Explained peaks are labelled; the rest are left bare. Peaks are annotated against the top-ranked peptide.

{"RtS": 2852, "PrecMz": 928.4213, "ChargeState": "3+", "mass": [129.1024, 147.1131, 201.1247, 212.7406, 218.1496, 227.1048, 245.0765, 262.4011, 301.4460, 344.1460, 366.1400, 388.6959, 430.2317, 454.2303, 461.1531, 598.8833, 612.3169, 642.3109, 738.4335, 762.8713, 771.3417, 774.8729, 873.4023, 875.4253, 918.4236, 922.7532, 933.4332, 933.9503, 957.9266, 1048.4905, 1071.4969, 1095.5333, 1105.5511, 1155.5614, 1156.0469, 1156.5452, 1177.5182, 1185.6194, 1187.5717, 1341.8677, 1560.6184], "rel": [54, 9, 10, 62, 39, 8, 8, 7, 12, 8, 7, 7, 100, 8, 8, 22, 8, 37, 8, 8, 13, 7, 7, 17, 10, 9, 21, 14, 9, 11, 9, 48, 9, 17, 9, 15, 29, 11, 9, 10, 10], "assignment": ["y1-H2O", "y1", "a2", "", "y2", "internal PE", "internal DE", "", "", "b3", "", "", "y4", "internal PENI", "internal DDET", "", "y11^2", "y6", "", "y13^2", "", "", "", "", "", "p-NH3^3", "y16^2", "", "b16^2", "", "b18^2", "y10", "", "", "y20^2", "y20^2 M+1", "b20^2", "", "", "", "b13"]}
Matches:
#1 IDDETDTKPEDWDKPENIPDPDAK (highly likely, 90%)
Molecular formula: C119H179N29O48; Calculated monoisotopic mass: 2782.2457 Da; Mass error: -1.3 ppm; Intensity explained: 64%; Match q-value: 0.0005; Organism: Danio rerio; Order not fixed by the main ion series: I1-D3, T5-K8, P9-D11, W12-D13, P15-E16, N17-I18, P19-D20, P21-D22

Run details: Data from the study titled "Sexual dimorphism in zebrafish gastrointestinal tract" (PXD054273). Organism(s): Danio rerio. Cleavage enzyme: trypsin. These are HCD spectra acquired on Q Exactive HF.